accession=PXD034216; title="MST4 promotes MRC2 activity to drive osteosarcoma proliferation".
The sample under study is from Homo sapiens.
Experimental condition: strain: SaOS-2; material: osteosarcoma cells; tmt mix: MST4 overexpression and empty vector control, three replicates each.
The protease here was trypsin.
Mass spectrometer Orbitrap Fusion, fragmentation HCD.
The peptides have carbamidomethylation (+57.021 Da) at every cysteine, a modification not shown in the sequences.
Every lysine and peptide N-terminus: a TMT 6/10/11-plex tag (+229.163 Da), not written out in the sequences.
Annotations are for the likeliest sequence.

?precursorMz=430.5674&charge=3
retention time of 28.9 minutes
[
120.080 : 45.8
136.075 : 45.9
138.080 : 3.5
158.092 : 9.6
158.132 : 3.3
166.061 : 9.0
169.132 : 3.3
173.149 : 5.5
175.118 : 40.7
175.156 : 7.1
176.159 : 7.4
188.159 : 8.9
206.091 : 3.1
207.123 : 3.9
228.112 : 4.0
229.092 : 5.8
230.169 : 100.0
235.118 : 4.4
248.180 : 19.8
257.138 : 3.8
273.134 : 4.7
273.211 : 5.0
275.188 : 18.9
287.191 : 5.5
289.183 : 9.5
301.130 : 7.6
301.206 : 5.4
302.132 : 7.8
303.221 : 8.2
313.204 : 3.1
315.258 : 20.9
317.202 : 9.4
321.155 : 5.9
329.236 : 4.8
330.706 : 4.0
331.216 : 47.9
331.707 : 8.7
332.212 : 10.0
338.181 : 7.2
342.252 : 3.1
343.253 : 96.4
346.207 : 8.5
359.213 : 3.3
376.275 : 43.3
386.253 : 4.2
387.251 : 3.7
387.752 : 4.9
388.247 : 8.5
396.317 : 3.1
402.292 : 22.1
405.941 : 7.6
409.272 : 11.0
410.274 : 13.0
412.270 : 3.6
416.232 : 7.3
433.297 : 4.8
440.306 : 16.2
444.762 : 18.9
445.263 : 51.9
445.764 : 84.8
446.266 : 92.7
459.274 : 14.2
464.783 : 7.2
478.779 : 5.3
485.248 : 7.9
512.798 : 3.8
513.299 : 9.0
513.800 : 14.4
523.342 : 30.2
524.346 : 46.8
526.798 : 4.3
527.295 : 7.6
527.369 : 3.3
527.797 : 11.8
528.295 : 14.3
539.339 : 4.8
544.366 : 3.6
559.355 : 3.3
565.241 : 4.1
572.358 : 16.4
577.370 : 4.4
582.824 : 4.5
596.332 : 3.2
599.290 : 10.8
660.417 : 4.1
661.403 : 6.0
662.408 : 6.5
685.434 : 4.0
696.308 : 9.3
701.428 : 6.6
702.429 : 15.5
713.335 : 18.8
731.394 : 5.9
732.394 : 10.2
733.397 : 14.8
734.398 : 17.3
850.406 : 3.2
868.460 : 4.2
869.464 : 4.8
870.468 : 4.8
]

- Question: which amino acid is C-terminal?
  Residue: arginine (R).

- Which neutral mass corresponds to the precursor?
  1288.680 Da [(m/z − 1.00728) × 3].

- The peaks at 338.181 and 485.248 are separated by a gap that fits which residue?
  Here the gap is 147.067, a match for phenylalanine (F) with its residue mass of 147.068.

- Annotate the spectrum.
  175.118 is y(1), 338.181 is y(2), 485.248 is y(3), 599.290 is y(4), 713.335 is y(5), 343.253 is b(1), 440.306 is b(2), 577.370 is b(3), 289.183 is b(3)^2, 346.207 is b(4)^2, 158.092 is y(1)-17, 321.155 is y(2)-17, 696.308 is y(5)-17, 559.355 is b(3)-18, 315.258 is a(1), 120.080 is imm F, 136.075 is imm Y, 230.169 is tag ion

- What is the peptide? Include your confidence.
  {"IPHNNFYR": 0.99}

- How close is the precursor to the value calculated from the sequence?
  The mass error is -5.9 ppm, as the calculated m/z is 430.5699.

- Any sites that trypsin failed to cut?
  Missed sites: 0.

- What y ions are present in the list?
  y1, y2, y3, y4 and y5.

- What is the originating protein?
  Monoacylglycerol lipase ABHD6 (ABHD6, Q9BV23), residues 237 to 244.